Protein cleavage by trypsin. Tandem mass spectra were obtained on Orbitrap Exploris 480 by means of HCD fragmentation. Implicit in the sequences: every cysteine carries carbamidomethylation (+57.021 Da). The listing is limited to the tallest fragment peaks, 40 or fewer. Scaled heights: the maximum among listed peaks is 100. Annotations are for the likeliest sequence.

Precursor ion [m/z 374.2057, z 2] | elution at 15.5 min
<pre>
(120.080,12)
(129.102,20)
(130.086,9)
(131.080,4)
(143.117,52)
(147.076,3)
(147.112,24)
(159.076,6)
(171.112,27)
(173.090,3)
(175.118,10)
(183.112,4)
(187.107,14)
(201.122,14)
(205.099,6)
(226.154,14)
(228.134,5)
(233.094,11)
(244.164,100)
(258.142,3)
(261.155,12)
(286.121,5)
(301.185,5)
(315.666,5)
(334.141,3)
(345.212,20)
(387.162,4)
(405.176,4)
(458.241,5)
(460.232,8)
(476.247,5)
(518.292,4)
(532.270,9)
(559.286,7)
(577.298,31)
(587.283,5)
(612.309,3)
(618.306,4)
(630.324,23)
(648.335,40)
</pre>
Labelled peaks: 129.102: y1-H2O; 130.086: y1-NH3; 143.117: a2; 147.112: y1; 171.112: b2; 173.090: internal AT; 205.099: internal TM-CO; 226.154: y2-H2O; 233.094: internal TM; 244.164: y2; 315.666: y6-H2O^2; 334.141: internal TMT; 345.212: y3; 405.176: internal ATMT; 458.241: y4-H2O; 476.247: y4; 559.286: y5-H2O; 577.298: y5; 630.324: y6-H2O; 648.335: y6
Likeliest peptide: VATMTPK (prob. 0.99)
Mods: none
Molecular formula: C32H58N8O10S
Error: -3.8 ppm
Intensity explained: 75%
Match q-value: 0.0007
Precursor neutral mass: 746.397 Da